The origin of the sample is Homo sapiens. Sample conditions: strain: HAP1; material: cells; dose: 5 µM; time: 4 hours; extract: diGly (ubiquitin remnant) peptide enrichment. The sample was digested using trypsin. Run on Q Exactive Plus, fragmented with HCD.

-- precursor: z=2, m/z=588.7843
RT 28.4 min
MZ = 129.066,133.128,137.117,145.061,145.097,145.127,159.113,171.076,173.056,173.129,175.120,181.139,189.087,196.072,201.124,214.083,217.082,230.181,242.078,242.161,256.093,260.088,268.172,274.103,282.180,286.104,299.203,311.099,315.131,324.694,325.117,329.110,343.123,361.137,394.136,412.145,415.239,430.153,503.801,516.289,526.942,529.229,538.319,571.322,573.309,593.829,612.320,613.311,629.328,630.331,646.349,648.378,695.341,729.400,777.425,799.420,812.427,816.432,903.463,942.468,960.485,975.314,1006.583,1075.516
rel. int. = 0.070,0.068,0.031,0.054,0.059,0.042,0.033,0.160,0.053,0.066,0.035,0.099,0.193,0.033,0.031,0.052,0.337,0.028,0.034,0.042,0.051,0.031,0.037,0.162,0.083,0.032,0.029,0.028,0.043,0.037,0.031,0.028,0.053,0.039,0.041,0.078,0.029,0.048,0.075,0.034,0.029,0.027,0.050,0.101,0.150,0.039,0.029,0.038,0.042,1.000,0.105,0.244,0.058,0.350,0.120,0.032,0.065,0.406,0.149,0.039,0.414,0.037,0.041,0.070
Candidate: TDGSSVGGTFSR(+6), almost certain
Modified residues: a heavy SILAC label on R12
Calculated monoisotopic mass: 1175.5514 Da
Precursor mass error: +2.2 ppm
Share of listed intensity explained: 63%
Bond coverage: 11 of 11
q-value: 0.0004
From protein: U7 snRNA-associated Sm-like protein LSm11 (LSM11, P83369)
Residues: 304-315
Species: Homo sapiens
Residues the ladder does not order: none
Peak annotations:
630.331 y6
960.485 y10
816.432 y8
729.400 y7
217.082 b2
189.087 a2
274.103 b3
573.309 y5
903.463 y9
181.139 y1
1075.516 y11
145.061 internal GS
343.123 b4-H2O
173.056 internal DG
256.093 b3-H2O
430.153 b5-H2O
361.137 b4
942.468 y10-H2O
268.172 y2
242.078 internal DGS-H2O
516.289 y4
260.088 internal DGS
612.320 y6-H2O
415.239 y3
529.229 b6-H2O